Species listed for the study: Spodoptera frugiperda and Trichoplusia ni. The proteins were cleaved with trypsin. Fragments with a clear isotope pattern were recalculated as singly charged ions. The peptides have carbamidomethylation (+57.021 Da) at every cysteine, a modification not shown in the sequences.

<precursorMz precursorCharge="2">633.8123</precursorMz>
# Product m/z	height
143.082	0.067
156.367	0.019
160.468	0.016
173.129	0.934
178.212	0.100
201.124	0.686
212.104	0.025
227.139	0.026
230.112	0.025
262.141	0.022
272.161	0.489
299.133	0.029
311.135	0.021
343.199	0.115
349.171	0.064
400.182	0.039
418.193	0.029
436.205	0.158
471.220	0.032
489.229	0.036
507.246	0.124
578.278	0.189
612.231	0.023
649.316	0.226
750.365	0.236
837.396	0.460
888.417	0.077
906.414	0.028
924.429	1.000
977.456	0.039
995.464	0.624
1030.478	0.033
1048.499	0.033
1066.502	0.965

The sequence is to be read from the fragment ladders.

Precursor m/z 633.8123 at 2+ works out to 1265.610 Da neutral mass.

From a start of water plus a proton (19.018), the y ions read from the C-terminal end:
y2 262.141: +243.123 = a gap consistent with D + K, or R + S
y3 349.171: +87.030 = S
y4 436.205: +87.034 = S
y5 507.246: +71.041 = A
y6 578.278: +71.032 = A
y7 649.316: +71.038 = A
y8 750.365: +101.049 = T
y9 837.396: +87.031 = S
y10 924.429: +87.033 = S
y11 995.464: +71.035 = A
y12 1066.502: +71.038 = A
Beyond the last y ion, up to the whole peptide (MH+): 200.12 = a gap consistent with L/I + S, or T + V

b ions, from the N-terminus, starting at a proton (1.007):
b2 201.124: +200.117 = a gap consistent with L/I + S, or T + V
b3 272.161: +71.037 = A
b4 343.199: +71.038 = A

The steps fix [gap 200.117]AASSTAAASS[gap 243.123], where a mass stands for residues that they leave open.

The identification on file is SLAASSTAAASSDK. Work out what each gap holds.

200.117: SL, 200.116 by calculation
243.123: DK, 243.122 by calculation
The whole peptide comes to 1265.610 Da, against 1265.610 measured.

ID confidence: 99%
Fragment annotation: int. AA 143.082, a2 173.129, b2 201.124, int. AAS-H2O 212.104, int. AAS 230.112, y2 262.141, b3 272.161, b4 343.199, y3 349.171, y4-H2O 418.193, y4 436.205, y5-H2O 489.229, y5 507.246, y6 578.278, y7 649.316, y8 750.365, y9 837.396, y10-H2O 906.414, y10 924.429, y11-H2O 977.456, y11 995.464, y12-H2O 1048.499, y12 1066.502